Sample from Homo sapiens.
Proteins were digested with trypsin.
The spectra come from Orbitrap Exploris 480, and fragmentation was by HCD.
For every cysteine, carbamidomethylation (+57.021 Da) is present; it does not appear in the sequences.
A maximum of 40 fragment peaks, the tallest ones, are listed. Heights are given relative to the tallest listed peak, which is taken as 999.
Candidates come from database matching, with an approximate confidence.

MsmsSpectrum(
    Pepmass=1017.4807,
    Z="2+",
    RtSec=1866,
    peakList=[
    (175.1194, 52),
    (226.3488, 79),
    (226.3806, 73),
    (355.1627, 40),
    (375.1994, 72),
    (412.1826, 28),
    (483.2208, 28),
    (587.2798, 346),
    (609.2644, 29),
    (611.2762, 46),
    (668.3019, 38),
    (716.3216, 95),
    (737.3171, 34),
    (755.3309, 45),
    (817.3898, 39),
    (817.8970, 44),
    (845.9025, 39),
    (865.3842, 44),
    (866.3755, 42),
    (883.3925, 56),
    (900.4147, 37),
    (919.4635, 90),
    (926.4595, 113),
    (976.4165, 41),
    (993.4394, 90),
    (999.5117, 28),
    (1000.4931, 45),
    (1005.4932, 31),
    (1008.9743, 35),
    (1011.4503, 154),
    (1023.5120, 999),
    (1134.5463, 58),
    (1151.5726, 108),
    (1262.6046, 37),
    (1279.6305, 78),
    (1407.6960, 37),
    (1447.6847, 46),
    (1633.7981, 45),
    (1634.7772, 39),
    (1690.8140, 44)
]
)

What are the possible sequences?
GAGSAGPEQQQPPLEPDAER (0.99)

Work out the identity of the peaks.
175.12: y1 +R; 375.20: y3 +AE; 587.28: y5 +PD; 716.32: y6 +E; 926.46: y8 +PL; 1023.51: y9 +P; 1151.57: y10 +Q; 1279.63: y11 +Q; 1407.70: y12 +Q; 1633.80: y14 +PE; 817.39: y14²⁺; 1690.81: y15 +G; 845.90: y15²⁺; 755.33: b9; 883.39: b10 +Q; 1011.45: b11 +Q; 1447.68: b15; 1005.49: y9-H2O; 1134.55: y10-NH3; 1262.60: y11-NH3; 609.26: b8-H2O; 737.32: b9-H2O; 865.38: b10-H2O; 993.44: b11-H2O; 1008.97: precursor-NH3²⁺; 355.16: int PEQ; 412.18: int GPEQ; 483.22: int PEQQ; 611.28: int PEQQQ; 817.90: y14²⁺ iso1

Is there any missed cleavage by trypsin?
None were missed.

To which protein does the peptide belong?
Voltage-dependent calcium channel beta subunit-associated regulatory protein (CBARP, Q8N350), residues 404 to 423.

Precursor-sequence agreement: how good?
The calculated m/z is 1017.4798, so the error is +0.9 ppm.